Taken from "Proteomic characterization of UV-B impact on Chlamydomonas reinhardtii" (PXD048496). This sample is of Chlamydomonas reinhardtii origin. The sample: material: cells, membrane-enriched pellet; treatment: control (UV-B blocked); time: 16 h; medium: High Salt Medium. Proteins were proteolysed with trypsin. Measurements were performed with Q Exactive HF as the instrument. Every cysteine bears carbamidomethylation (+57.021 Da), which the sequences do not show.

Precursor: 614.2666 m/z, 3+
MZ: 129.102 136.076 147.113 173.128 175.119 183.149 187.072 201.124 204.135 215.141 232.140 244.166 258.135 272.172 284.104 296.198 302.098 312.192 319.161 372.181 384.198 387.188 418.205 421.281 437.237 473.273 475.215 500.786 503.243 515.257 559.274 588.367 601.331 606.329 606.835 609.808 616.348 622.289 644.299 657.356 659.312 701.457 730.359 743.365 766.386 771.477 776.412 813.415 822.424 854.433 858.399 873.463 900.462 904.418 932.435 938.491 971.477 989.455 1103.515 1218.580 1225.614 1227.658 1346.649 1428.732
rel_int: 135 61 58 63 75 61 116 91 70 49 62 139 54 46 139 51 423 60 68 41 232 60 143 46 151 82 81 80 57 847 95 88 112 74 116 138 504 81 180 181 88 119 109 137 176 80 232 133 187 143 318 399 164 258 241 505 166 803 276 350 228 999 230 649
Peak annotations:
175.119 y1+
232.140 y2+
418.205 y4+
515.257 y5+
258.135 y5++
644.299 y6+
743.365 y7+
372.181 y7++
858.399 y8+
136.076 immonium Y
Match: GDVEMYCKDVEPGEGR
How sure: very likely
Error: +0.7 ppm
Intensity explained: 16%
Bond coverage: 7 of 15
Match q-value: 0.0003
Neutral mass: 1839.778 Da